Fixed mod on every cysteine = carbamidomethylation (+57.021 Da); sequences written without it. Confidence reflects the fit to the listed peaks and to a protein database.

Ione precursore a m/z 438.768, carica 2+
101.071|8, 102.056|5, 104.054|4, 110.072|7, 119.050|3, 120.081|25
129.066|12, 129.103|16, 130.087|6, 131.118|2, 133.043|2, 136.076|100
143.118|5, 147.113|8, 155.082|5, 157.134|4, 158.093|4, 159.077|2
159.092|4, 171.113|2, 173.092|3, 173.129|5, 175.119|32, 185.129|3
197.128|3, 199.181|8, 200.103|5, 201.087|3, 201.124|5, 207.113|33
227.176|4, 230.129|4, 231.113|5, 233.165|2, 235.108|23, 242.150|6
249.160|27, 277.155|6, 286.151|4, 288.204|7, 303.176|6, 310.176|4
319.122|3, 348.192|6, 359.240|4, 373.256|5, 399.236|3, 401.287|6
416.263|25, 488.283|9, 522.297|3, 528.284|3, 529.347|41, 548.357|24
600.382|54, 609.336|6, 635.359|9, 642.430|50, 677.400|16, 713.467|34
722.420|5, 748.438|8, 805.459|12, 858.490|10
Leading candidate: YIALLQR (prob. 0.65); else YALLLQR (prob. 0.25)
Peak annotations for the leading candidate:
101.071|8 immonium Q, 102.056|5 ?, 104.054|4 ?, 110.072|7 ?, 119.050|3 ?, 120.081|25 ?
129.066|12 ?, 129.103|16 ?, 130.087|6 ?, 131.118|2 ?, 133.043|2 ?, 136.076|100 immonium Y
143.118|5 ?, 147.113|8 ?, 155.082|5 ?, 157.134|4 int. IA-CO, 158.093|4 y1-NH3, 159.077|2 ?
159.092|4 ?, 171.113|2 ?, 173.092|3 ?, 173.129|5 ?, 175.119|32 y1, 185.129|3 int. IA
197.128|3 ?, 199.181|8 int. LL-CO, 200.103|5 ?, 201.087|3 ?, 201.124|5 ?, 207.113|33 ?
227.176|4 int. LL, 230.129|4 ?, 231.113|5 ?, 233.165|2 ?, 235.108|23 ?, 242.150|6 int. LQ
249.160|27 a2, 277.155|6 b2, 286.151|4 y2-NH3, 288.204|7 ?, 303.176|6 y2, 310.176|4 ?
319.122|3 ?, 348.192|6 b3, 359.240|4 ?, 373.256|5 ?, 399.236|3 y3-NH3, 401.287|6 ?
416.263|25 y3, 488.283|9 ?, 522.297|3 ?, 528.284|3 ?, 529.347|41 y4, 548.357|24 ?
600.382|54 y5, 609.336|6 ?, 635.359|9 ?, 642.430|50 ?, 677.400|16 ?, 713.467|34 y6
722.420|5 ?, 748.438|8 ?, 805.459|12 ?, 858.490|10 ?

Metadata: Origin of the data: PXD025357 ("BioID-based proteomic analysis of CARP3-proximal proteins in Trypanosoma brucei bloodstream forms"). Taxon: Trypanosoma brucei. Sample conditions: material: cells; time: bloodstream form. Cleaved with trypsin. Acquisition instrument: Q Exactive. Charge deconvolution was applied to those fragments whose charge was readable.